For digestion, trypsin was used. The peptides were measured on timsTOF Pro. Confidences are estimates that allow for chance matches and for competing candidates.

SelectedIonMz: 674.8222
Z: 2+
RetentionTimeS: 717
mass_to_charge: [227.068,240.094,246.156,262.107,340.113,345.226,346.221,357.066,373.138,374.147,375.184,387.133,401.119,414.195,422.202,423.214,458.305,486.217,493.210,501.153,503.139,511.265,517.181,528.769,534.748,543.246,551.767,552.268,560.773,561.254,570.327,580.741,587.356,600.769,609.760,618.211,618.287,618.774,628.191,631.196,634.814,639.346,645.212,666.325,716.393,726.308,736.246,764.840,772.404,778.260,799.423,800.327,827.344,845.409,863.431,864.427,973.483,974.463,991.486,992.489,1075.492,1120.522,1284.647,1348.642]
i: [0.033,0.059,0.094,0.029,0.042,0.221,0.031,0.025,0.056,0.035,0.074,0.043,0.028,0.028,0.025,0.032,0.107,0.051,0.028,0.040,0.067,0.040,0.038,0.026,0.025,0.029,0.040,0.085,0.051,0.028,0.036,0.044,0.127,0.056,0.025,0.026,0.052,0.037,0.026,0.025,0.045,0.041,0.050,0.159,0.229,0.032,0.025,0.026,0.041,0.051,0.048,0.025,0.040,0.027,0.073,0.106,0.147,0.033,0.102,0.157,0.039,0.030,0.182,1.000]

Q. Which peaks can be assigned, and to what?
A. 246.156: y2, 345.226: y3, 458.305: y4, 587.356: y5, 716.393: y6, 863.431: y7, 991.486: y8, 1120.522: y9, 560.773: y9^2, 618.287: y10^2, 486.217: b4, 570.327: y5-17, 845.409: y7-18, 423.214: y7-18^2, 973.483: y8-18, 974.463: y8-17, 528.769: y9-64^2, 551.767: y9-18^2, 609.760: y10-17^2, 827.344: b7-64, 1348.642: prec, 373.138: int DEQ

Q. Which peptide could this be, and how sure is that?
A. LDEQM(+15.99)EELVAR
Probability: 0.99
Other candidates: none close

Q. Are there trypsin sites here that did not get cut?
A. No, none.

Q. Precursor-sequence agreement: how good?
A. Error -3.1 ppm vs. calculated m/z 674.8243.

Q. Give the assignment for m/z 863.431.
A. The signal at m/z 863.431 corresponds to y7, namely the last 7 residues (MEELVAR), charge 1+.